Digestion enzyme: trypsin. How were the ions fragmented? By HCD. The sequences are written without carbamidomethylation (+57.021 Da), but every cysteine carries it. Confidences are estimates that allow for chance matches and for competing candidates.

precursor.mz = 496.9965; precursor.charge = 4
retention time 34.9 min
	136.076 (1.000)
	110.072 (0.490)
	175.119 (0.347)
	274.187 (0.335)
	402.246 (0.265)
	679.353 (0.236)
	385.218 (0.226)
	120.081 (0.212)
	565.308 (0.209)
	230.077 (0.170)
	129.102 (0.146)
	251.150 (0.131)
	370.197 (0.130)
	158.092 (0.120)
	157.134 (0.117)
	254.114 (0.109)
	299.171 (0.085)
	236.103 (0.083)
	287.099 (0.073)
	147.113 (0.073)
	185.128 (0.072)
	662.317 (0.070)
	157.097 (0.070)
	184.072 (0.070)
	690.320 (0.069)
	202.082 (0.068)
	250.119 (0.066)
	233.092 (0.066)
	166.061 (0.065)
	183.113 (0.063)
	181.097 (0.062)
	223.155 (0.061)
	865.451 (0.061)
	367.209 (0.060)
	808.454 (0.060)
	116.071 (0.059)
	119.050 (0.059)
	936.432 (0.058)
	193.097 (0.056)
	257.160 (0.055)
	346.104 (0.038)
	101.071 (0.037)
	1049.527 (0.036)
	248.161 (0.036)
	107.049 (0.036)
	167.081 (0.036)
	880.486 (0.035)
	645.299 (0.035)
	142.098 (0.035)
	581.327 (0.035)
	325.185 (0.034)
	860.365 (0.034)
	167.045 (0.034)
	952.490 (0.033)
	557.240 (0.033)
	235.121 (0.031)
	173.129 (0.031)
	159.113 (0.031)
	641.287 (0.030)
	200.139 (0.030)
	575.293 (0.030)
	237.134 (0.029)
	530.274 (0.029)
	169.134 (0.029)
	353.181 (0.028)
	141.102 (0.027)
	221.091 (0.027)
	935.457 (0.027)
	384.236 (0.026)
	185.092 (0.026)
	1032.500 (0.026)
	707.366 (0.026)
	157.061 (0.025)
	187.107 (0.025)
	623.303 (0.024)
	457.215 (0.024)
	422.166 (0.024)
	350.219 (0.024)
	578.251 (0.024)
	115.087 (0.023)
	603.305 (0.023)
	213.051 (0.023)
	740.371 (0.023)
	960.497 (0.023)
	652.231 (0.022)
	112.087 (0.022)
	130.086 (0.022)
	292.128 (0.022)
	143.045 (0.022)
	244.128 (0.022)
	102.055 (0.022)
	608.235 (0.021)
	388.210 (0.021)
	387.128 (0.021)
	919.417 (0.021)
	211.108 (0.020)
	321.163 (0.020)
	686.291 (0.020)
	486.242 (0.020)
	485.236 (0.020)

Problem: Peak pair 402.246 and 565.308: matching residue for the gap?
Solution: Taking the difference yields 163.062, in agreement with tyrosine (Y), residue mass 163.063.

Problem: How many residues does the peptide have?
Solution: It contains 17 residues.

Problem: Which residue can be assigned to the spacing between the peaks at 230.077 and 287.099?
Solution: Gap: 57.022 | Match: glycine (G) | Residue mass: 57.021

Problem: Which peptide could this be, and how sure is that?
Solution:
1. NDGYVHIHPSSVNYQVR (confidence 0.99)

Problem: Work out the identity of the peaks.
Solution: imm(Q) = 101.07; imm(H) = 110.07; imm(R-NH3) = 112.09; imm(Y) = 136.08; int. PS-CO = 157.10; y1-NH3 = 158.09; int. SV-CO = 159.11; int. PS-H2O = 167.08; y1 = 175.12; int. PS = 185.09; int. SV = 187.11; int. GY-CO = 193.10; a2 = 202.08; b2-NH3 = 213.05; int. GY = 221.09; int. HI-CO = 223.16; b2 = 230.08; int. HP = 235.12; int. VH = 237.13; int. HI = 251.15; y2-NH3 = 257.16; y2 = 274.19; b3 = 287.10; int. YQ = 292.13; int. VHI = 350.22; y3-H2O = 384.24; y3-NH3 = 385.22; int. HIH = 388.21; y3 = 402.25; int. PSSVN = 485.24; y4 = 565.31; b12-NH3++ = 645.30; y5 = 679.35; b6 = 686.29; y7 = 865.45; y8-NH3 = 935.46; b8 = 936.43; y8 = 952.49